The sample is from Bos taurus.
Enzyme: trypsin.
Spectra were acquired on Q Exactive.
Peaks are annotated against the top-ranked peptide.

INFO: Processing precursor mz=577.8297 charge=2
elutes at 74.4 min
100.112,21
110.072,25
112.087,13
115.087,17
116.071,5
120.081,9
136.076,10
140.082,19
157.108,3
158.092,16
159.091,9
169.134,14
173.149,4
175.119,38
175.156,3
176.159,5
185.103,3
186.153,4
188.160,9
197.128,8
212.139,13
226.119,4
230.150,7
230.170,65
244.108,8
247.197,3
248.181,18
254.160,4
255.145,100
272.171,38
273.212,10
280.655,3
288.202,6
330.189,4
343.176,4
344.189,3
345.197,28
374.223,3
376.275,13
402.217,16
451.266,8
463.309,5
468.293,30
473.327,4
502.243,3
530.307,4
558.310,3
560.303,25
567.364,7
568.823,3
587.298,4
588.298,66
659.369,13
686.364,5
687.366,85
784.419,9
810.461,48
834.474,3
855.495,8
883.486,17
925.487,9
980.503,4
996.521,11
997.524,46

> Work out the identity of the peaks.
175.119	y1
272.171	y2
468.293	y4
567.364	y5
810.461	y7
345.197	b1
402.217	b2
588.298	b3
687.366	b4
784.419	b5
883.486	b6
157.108	y1-H2O
158.092	y1-NH3
254.160	y2-H2O
255.145	y2-NH3
451.266	y4-NH3
374.223	a2
560.303	a3
659.369	a4
855.495	a6
568.823	parent-H2O++
169.134	internal-VP-CO
197.128	internal-VP
244.108	internal-GW
343.176	internal-GWV
112.087	R-NH3 immonium
159.091	W immonium
230.170	cleaved tag

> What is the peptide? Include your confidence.
(+229.16)-DGWVPVPR
Confidence: 99%

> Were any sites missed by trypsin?
Missed sites: 0.

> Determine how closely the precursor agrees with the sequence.
The m/z should be 577.8296 in theory, so the error is +0.1 ppm.